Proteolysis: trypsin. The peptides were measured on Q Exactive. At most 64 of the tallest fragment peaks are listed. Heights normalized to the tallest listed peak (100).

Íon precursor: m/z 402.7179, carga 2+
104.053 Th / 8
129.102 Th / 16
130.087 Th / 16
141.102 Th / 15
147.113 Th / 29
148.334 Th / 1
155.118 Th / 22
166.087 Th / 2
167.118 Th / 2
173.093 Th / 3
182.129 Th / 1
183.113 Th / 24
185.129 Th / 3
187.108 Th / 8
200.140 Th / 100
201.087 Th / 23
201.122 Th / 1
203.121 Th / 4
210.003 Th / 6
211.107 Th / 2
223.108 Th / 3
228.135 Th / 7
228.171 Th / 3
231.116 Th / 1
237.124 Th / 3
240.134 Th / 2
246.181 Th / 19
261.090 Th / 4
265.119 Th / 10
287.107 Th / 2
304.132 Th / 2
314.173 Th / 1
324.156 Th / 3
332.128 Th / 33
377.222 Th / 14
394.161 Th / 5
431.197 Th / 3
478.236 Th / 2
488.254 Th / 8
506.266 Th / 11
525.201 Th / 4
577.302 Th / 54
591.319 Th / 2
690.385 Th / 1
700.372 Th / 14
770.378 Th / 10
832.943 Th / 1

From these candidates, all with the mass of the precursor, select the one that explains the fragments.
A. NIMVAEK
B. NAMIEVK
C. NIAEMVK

It's C: NIAEMVK.

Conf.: firm, 99%
Annotated peaks: 200.140 [a2]; 577.302 [y5]; 332.128 [internal AEM]; 147.113 [y1]; 201.087 [internal AE]; 246.181 [y2]; 129.102 [y1-18]; 130.087 [y1-17]; 377.222 [y3]; 506.266 [y4]; 488.254 [y4-18]; 104.053 [imm M]; 228.135 [b2]; 203.121 [internal MV-28]; 261.090 [internal EM]; 431.197 [internal AEMV]; 173.093 [internal AE-28]; 185.129 [internal IA]; 228.171 [y2-18]; 211.107 [b2-17]; 690.385 [y6]; 231.116 [internal MV]; 314.173 [internal IAE]